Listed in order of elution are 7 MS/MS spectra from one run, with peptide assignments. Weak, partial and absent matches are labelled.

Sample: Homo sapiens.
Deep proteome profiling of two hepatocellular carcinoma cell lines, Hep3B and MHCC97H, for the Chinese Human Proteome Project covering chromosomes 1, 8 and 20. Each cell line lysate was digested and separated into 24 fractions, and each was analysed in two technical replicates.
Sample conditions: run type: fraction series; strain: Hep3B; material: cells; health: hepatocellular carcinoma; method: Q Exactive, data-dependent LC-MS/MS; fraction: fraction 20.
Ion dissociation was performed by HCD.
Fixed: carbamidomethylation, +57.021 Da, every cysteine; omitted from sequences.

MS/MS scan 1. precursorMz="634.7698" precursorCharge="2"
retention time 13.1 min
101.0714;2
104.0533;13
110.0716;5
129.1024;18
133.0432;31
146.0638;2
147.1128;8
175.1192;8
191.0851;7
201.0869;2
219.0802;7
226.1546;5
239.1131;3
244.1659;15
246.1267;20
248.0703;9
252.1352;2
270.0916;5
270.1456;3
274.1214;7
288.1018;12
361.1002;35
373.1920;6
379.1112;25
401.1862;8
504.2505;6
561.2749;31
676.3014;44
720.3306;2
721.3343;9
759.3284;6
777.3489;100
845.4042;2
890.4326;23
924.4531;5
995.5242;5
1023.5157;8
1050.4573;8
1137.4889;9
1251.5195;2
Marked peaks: 104.0533 Imm-M, 133.0432 Imm-C(cam), 175.1192 y1, 191.0851 a2, 219.0802 b2, 246.1267 int CI-CO, 248.0703 int SC, 274.1214 int CI, 361.1002 b3-H2O, 379.1112 b3, 504.2505 y5, 561.2749 y6, 676.3014 y7, 777.3489 y8, 890.4326 y9, 1050.4573 y10, 1137.4889 y11
Proposed peptide: MSCITN[+0.9840]GSGANR [0.99]
Error: -2.7 ppm
Protein: Echinoderm microtubule-associated protein-like 4 (EML4, Q9HC35)
Protein positions: 80-91

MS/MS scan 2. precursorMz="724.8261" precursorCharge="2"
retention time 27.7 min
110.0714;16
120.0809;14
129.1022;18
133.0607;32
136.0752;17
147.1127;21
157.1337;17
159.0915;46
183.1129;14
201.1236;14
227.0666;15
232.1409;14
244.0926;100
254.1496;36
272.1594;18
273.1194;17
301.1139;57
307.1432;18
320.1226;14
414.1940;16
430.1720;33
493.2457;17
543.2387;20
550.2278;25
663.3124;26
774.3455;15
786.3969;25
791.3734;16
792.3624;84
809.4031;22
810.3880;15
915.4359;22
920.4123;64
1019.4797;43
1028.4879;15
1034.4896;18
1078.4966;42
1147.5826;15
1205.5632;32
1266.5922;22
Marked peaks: 129.1022 y1-H2O, 147.1127 y1, 159.0915 Imm-W, 227.0666 b2-NH3, 244.0926 b2, 307.1432 y2, 430.1720 b3, 550.2278 y4, 663.3124 y5, 774.3455 y6-NH3, 791.3734 y6, 920.4123 y7, 1019.4797 y8, 1205.5632 y9
Proposed peptide: DQWVEQLNECK [0.99]
Error: -1.7 ppm
Protein: Serine/threonine-protein phosphatase 2A catalytic subunit beta isoform (PPP2CB, P62714)
Protein positions: 11-21

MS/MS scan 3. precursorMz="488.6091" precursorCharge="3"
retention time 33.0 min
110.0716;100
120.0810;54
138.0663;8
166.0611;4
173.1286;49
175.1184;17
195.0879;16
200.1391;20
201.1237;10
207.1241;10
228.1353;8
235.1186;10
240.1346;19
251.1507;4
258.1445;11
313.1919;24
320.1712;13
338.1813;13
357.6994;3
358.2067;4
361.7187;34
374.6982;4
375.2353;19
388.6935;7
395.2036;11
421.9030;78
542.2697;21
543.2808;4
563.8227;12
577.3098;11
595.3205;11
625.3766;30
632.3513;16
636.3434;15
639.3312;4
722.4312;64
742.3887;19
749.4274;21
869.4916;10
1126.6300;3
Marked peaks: 110.0716 Imm-H, 120.0810 Imm-F, 173.1286 a2, 175.1184 y1, 195.0879 int HG, 201.1237 b2, 207.1241 int PH-CO, 235.1186 int PH, 240.1346 int GSL-H2O, 251.1507 int LH, 258.1445 int GSL, 313.1919 y5^2, 320.1712 b3-H2O, 338.1813 b3, 358.2067 y3-NH3, 361.7187 y6^2, 375.2353 y3, 395.2036 b4, 421.9030 y11^3, 563.8227 y10^2, 577.3098 b6-H2O, 595.3205 b6, 625.3766 y5, 632.3513 y11^2, 636.3434 b12-H2O^2, 722.4312 y6, 742.3887 b7, 869.4916 y7, 1126.6300 y10
Proposed peptide: SLHGSLFPHLSLR [0.99]
Error: +0.7 ppm
Protein: Aladin (AAAS, Q9NRG9)
Protein positions: 123-135

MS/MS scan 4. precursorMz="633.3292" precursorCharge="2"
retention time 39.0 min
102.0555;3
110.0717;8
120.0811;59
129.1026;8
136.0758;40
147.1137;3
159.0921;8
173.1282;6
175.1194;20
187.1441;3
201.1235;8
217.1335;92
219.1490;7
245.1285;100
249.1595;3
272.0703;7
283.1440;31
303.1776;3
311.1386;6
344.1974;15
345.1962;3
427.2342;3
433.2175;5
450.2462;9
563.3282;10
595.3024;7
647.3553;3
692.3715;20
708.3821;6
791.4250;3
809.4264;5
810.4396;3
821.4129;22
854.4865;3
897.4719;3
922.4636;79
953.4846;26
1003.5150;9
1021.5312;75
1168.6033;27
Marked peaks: 102.0555 Imm-E, 120.0811 Imm-F, 173.1282 int VT-CO, 175.1194 y1, 201.1235 int VT, 217.1335 a2, 245.1285 b2, 303.1776 y2, 344.1974 b3, 427.2342 b4-H2O, 433.2175 y3-NH3, 450.2462 y3, 563.3282 y4, 692.3715 y5, 821.4129 y6, 922.4636 y7, 1003.5150 y8-H2O, 1021.5312 y8, 1168.6033 y9
Proposed peptide: PFVTEELFQR [0.99]
Error: -1.1 ppm
Protein: Valine--tRNA ligase (VARS1, P26640)
Protein positions: 1065-1074

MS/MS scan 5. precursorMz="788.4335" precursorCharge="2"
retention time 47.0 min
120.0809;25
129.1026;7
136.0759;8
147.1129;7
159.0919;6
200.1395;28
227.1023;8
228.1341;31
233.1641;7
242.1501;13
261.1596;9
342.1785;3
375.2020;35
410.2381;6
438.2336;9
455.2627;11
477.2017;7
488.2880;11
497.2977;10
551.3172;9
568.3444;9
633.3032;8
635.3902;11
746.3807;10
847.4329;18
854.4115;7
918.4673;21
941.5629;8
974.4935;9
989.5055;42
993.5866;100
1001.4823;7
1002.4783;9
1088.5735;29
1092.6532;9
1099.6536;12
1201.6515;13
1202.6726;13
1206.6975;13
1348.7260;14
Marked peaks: 120.0809 Imm-F, 200.1395 a2, 227.1023 int PE, 228.1341 b2, 233.1641 int IF-CO, 242.1501 int VAA, 261.1596 int IF, 375.2020 b3, 477.2017 y4, 488.2880 b4, 633.3032 y5, 746.3807 y6, 847.4329 y7, 918.4673 y8, 989.5055 y9, 1088.5735 y10, 1099.6536 b10, 1201.6515 y11, 1348.7260 y12
Proposed peptide: NIFLVAATLRPETM [0.99]
Error: +2.2 ppm
Protein: Leucine--tRNA ligase, cytoplasmic (LARS1, Q9P2J5)
Protein positions: 286-299

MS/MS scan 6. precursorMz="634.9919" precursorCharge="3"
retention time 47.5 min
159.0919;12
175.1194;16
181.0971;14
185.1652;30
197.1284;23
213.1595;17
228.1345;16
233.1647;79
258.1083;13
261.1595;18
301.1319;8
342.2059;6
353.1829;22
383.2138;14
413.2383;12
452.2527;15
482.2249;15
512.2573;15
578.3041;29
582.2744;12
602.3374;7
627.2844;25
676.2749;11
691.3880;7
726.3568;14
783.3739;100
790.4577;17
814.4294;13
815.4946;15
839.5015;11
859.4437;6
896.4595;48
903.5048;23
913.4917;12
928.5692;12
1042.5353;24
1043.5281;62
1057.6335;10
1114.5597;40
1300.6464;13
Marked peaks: 159.0919 Imm-W, 175.1194 y1, 228.1345 int LN, 233.1647 a2, 261.1595 b2, 301.1319 int NW, 383.2138 y3, 512.2573 y4, 602.3374 b6, 627.2844 y5, 726.3568 y6, 783.3739 y7, 859.4437 b8, 896.4595 y8, 1043.5281 y9, 1114.5597 y10, 1300.6464 y11
Proposed peptide: FLGGLNWAFIGVDEAHR via the M+1 peak [0.90]
Protein: Chromodomain-helicase-DNA-binding protein 1 (CHD1, O14646)
Protein positions: 602-618

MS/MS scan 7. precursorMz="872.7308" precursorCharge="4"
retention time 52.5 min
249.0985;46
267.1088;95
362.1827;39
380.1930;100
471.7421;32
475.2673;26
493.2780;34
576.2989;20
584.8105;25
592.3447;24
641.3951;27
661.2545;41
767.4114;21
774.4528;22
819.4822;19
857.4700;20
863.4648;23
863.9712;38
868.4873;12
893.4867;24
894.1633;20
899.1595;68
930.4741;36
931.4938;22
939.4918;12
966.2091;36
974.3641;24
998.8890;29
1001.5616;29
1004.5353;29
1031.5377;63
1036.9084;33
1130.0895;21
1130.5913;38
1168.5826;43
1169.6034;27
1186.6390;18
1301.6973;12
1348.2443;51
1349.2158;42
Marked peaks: 249.0985 b2-H2O, 267.1088 b2, 362.1827 b3-H2O, 380.1930 b3, 475.2673 b4-H2O, 493.2780 b4, 592.3447 b5, 767.4114 y7, 774.4528 b7-H2O, 868.4873 precursor-NH3^4, 930.4741 y8, 939.4918 y17-NH3^2, 966.2091 y26^3, 1004.5353 y18^2, 1031.5377 y9, 1036.9084 y28^3, 1130.5913 y20^2, 1168.5826 y10
Proposed peptide: EHLLVSIPLLIN[+0.9840]HLQAESIVVHTYAAHALER [0.55] or EHLLVSIPLLINHLQAESIVVHTYAAHALER via the M+1 peak [0.30] or another sequence or form [0.15]
Protein: Exportin-2 (CSE1L, P55060)
Protein positions: 498-528